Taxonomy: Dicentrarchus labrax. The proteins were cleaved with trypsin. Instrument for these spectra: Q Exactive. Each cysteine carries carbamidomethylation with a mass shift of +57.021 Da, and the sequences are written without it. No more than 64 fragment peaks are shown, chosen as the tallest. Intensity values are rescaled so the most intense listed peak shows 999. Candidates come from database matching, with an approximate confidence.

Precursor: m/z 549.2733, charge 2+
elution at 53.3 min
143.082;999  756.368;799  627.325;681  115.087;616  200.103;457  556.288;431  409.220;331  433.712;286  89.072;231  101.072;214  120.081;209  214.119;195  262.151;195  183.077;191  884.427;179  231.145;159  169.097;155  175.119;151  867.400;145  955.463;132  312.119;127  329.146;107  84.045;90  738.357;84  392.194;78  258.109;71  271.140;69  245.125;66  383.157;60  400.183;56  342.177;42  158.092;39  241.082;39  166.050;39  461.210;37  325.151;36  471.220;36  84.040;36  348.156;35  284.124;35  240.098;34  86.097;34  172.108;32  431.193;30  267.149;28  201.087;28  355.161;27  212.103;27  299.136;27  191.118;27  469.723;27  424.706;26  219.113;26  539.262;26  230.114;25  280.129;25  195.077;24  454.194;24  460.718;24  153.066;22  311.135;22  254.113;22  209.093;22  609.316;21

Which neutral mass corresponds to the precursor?
1096.532 Da, i.e. (m/z − 1.00728) × 2.

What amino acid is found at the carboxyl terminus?
R (arginine).

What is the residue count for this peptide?
It contains 10 residues.

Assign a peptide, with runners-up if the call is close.
AAAQEAFFSR
Match probability: 99%

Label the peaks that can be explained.
143.08 → b2
756.37 → y6
627.33 → y5
115.09 → a2
200.10 → int. AQ
556.29 → y4
409.22 → y3
433.71 → y7-H2O++
101.07 → immonium Q
120.08 → immonium F
214.12 → b3
262.15 → y2
183.08 → int. EA-H2O
884.43 → y7
175.12 → y1
867.40 → y7-NH3
955.46 → y8
329.15 → int. AQE
84.05 → immonium E-H2O
738.36 → y6-H2O
392.19 → y3-NH3
258.11 → int. QE
271.14 → int. AAQ
245.13 → y2-NH3
400.18 → int. AAQE
342.18 → b4
158.09 → y1-NH3
325.15 → b4-NH3
471.22 → b5
348.16 → int. EAF
240.10 → int. QE-H2O
172.11 → int. AQ-CO
201.09 → int. EA
191.12 → int. AF-CO
469.72 → y8-NH3++
219.11 → int. AF
539.26 → y4-NH3
230.11 → int. QE-CO
454.19 → b5-NH3
311.14 → int. AQE-H2O
609.32 → y5-H2O

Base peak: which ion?
At m/z 143.082 the ion is b2, which denotes the first 2 residues (AA), charge 1+.

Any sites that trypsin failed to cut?
No missed sites.

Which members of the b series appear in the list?
b2, b3, b4 and b5.

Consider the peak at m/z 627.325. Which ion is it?
You are looking at y5 at m/z 627.325, which corresponds to the last 5 residues (AFFSR), charge 1+.